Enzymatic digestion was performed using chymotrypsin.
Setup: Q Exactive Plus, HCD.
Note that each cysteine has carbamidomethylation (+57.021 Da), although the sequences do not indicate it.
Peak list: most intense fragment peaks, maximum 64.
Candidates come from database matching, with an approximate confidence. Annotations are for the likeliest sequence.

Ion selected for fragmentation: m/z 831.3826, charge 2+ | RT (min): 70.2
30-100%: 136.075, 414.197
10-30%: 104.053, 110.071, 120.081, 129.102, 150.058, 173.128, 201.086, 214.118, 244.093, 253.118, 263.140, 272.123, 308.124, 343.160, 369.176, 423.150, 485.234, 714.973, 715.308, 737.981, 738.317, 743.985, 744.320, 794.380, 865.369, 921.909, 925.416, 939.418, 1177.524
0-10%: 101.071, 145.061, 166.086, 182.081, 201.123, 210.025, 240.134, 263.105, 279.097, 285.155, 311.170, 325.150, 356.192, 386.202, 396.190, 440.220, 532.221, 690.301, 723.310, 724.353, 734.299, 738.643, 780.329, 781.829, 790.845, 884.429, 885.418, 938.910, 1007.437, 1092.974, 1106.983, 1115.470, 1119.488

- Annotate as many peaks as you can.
  166.09 is y1 | 253.12 is y2 | 723.31 is y6 | 780.33 is y7 | 1177.52 is y12 | 201.09 is b2 | 272.12 is b3 | 343.16 is b4 | 414.20 is b5 | 485.23 is b6 | 325.15 is b4-18 | 396.19 is b5-18 | 386.20 is a5 | 214.12 is internal AAA | 240.13 is internal AAP | 285.16 is internal AAAA | 311.17 is internal AAAP | 101.07 is imm Q | 104.05 is imm M | 120.08 is imm F

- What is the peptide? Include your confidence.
  1) AEAAAAPAAASGPNQMSF | 0.99

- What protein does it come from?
  ATP synthase F(1) complex subunit delta, mitochondrial (ATP5F1D, P30049), residues 23 to 40.

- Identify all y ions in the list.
  y1, y2, y6, y7 and y12.